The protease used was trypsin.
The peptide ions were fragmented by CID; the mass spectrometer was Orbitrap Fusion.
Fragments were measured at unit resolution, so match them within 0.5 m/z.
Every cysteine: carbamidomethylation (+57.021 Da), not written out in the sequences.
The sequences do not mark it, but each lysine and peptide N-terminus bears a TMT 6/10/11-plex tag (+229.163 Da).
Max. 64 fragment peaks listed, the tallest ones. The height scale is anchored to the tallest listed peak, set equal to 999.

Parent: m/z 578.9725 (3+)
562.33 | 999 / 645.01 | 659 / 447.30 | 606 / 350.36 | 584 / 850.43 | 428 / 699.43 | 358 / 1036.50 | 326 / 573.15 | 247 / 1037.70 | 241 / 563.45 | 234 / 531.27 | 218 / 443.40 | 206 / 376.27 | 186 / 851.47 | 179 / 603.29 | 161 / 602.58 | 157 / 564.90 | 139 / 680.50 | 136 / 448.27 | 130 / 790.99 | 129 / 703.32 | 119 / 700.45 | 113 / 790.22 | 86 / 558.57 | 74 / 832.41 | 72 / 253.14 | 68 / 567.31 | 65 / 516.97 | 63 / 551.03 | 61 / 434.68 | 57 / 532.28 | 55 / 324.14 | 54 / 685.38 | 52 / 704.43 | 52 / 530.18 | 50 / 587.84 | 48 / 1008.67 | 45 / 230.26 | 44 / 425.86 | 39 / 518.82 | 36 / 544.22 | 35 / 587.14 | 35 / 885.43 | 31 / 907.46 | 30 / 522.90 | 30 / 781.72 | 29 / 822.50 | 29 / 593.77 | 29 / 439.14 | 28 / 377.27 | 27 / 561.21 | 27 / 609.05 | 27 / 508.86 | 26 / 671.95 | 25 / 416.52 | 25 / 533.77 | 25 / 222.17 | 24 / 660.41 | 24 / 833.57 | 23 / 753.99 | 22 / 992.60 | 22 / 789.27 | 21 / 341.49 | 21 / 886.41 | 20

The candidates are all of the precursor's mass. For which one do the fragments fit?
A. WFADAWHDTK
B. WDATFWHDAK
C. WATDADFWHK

It is B, WDATFWHDAK. The matched b and y ions number 7 for A, 19 for B and 10 for C.

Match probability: 99%
Fragment assignments: 562.33 (y3+), 645.01 (b8++), 447.30 (y2+), 350.36 (y4++), 850.43 (b5+), 699.43 (y4+), 1036.50 (b6+), 573.15 (parent-H2O+++), 1037.70 (b6+ isotope), 563.45 (y3+ isotope), 531.27 (b2+), 443.40 (y5++), 376.27 (y1+), 851.47 (b5+ isotope), 603.29 (y8++), 680.50 (b9++), 448.27 (y2+ isotope), 703.32 (b4+), 700.45 (y4+ isotope), 832.41 (b5-H2O+), 567.31 (y7++), 516.97 (y6++), 532.28 (b2+ isotope), 685.38 (b4-H2O+), 704.43 (b4+ isotope), 425.86 (b5++), 518.82 (b6++), 885.43 (y5+), 377.27 (y1+ isotope), 660.41 (y9++), 833.57 (b5-H2O+ isotope), 886.41 (y5+ isotope)